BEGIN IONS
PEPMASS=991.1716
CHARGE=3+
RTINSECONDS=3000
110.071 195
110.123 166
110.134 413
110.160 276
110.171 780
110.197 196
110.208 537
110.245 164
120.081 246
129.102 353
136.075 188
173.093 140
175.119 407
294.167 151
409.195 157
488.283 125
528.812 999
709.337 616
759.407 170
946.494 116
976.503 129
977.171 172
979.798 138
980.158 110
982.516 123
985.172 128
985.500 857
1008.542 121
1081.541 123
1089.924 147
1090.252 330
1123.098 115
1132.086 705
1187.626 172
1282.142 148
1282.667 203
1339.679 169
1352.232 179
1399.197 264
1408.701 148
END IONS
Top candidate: HRDKGDLGAMPFEQFADLVAREIAER (0.90)
Mass error: +5.4 ppm
Share of listed intensity explained: 50%
Bonds covered: 7 of 25
Protein: Threonine--tRNA ligase (thrS, B2UMJ4)
Taxon: Akkermansia muciniphila
Observed mass: 2970.493 Da
Order not fixed by the main ion series: H1-R2, K4-D6, L7-E13, Q14-D17, L18-E22, I23-E25
Assigned peaks:
- y9(2+), 528.81
- precursor-NH3(3+), 985.50
- y20(2+), 1132.09
- b6, 709.34
- y1, 175.12
- b25(2+), 1399.20
- Imm-F, 120.08
- Imm-H, 110.07
- y13(2+), 759.41
- y24(2+), 1339.68
- b3, 409.20
- b2, 294.17
- y23(2+), 1282.14
- y25-H2O(2+), 1408.70
- precursor-H2O(3+), 985.17
- y4, 488.28

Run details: The sample material stems from Akkermansia muciniphila ATCC BAA-835. Conditions of this sample: strain: MucT (ATCC BAA-835); material: cells; medium: basal medium; treatment: vehicle control; time: 12 h. Digested with trypsin. Spectra from Orbitrap Exploris 480, fragmentation method HCD.